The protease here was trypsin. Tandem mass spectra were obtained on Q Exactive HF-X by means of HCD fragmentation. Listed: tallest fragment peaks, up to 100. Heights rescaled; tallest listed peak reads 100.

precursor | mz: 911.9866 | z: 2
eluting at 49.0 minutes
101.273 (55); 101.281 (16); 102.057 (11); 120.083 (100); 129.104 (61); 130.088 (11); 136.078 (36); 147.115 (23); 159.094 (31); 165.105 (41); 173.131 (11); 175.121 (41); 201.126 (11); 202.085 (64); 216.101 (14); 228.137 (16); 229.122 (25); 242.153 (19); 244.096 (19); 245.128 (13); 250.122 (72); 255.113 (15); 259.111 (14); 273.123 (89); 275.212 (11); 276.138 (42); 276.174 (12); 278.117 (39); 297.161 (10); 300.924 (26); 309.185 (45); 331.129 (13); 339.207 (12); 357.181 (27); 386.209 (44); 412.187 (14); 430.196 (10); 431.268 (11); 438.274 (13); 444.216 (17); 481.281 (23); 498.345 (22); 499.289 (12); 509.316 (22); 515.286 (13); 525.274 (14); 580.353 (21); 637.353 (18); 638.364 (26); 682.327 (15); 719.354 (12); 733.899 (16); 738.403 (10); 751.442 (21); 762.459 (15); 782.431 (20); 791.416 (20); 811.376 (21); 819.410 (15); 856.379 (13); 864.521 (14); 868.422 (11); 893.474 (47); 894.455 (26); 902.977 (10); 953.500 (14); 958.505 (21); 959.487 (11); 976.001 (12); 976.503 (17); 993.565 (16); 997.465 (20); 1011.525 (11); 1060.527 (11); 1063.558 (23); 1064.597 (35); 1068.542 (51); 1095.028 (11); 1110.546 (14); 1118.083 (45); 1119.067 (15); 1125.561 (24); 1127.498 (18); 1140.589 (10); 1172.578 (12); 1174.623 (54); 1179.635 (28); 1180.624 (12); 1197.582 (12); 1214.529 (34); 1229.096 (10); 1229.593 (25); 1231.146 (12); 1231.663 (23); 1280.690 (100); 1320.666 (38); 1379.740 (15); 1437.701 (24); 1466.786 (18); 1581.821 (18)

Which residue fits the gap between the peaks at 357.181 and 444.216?
Between the peaks lies a gap of 87.035, matching serine (S), for which the residue mass is 87.032.

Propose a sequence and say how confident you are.
GAIDSVTDAEIIEAYKK (confidence 0.99)

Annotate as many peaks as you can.
mz,ion
147.115,y1
275.212,y2
438.274,y3
509.316,y4
638.364,y5
751.442,y6
864.521,y7
993.565,y8
1064.597,y9
1179.635,y10
1280.690,y11
1379.740,y12
1466.786,y13
733.899,y13++
1581.821,y14
791.416,y14++
242.153,b3
357.181,b4
444.216,b5
129.104,y1-H2O
130.088,y1-NH3
525.274,b6-H2O
902.977,p-H2O++
102.057,E immonium
136.078,Y immonium
Probable co-eluting peptide: NSAILVNATNVGMKPLENETPIHDR/3 at m/z 911.82, with y1 175.121, b2 202.085, b3 273.123, b4 386.209, y5 637.353, y11 1320.666